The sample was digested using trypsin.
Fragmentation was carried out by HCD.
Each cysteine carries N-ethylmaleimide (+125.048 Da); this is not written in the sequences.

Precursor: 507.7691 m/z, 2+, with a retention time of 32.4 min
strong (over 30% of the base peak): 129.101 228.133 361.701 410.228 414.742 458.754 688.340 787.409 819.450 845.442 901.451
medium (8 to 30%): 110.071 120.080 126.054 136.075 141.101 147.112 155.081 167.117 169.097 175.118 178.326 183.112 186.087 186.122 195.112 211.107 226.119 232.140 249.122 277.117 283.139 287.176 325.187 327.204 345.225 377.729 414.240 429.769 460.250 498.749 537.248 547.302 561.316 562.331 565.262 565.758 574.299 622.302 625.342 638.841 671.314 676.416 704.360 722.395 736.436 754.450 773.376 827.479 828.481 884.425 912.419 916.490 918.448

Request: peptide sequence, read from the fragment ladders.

The precursor ion at m/z 507.7691 carries charge 2+, so its neutral mass is 1013.524 Da.

y-ion ladder, read starting at the C-terminus, from H2O plus a proton (19.018):
y1 175.118: +156.100 = R
y2 232.140: +57.022 = G
y3 345.225: +113.085 = L/I
y4 460.250: +115.025 = D
y5 574.299: +114.049 = N
y6 688.340: +114.041 = N
y7 787.409: +99.069 = V
y8 901.451: +114.042 = N
How far from the last y ion to MH+? 113.08 = L/I

b ladder, starting at 1.007 for a proton, read from the N-terminus:
b2 228.133: +227.126 = a gap that fits A + R, or L/I + N, or Q + V (order open)
b3 327.204: +99.071 = V

Calculated mass 1013.525 Da; matched peptide INVNNDLGR. These steps cannot tell L from I.

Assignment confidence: 99%
Ions assigned: [(175.118, "y1 +R"), (232.140, "y2 +G"), (345.225, "y3 +L"), (460.250, "y4 +D"), (574.299, "y5 +N"), (688.340, "y6 +N"), (787.409, "y7 +V"), (901.451, "y8 +N"), (228.133, "b2 +IN"), (327.204, "b3 +V"), (671.314, "y6-NH3"), (884.425, "y8-NH3"), (211.107, "b2-NH3")]